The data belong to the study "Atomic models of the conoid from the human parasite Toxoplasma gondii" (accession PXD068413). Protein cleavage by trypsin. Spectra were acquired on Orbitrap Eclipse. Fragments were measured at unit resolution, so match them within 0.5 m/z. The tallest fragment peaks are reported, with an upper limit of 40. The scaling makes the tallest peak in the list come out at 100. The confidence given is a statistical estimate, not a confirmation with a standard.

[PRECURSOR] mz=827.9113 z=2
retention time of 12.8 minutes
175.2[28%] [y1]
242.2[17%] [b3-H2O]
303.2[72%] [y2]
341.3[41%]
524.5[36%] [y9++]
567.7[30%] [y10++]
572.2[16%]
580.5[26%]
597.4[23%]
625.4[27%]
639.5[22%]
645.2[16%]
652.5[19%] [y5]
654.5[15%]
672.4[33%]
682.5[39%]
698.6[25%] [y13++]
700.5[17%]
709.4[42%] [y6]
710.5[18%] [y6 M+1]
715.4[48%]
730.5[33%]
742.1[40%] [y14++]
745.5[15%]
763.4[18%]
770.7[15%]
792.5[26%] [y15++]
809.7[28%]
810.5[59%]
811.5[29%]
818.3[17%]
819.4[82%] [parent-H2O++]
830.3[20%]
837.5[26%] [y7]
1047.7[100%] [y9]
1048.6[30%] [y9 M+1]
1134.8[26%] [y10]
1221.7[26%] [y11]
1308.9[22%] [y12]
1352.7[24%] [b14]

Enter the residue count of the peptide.
16 residues.

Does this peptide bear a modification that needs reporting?
The answer is no.

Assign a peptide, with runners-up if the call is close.
ATSSSSSPLQGPHDKR (99%)

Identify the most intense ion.
Ion: y9. m/z: 1047.7. Corresponds to the last 9 residues (PLQGPHDKR), charge 1+.

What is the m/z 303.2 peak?
The ion y2 accounts for m/z 303.2: the last 2 residues (KR), charge 1+.

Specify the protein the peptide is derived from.
Adaptin c-terminal domain-containing protein (TGME49_272600, S8F1V8), residues 593 to 608.

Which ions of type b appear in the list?
b14.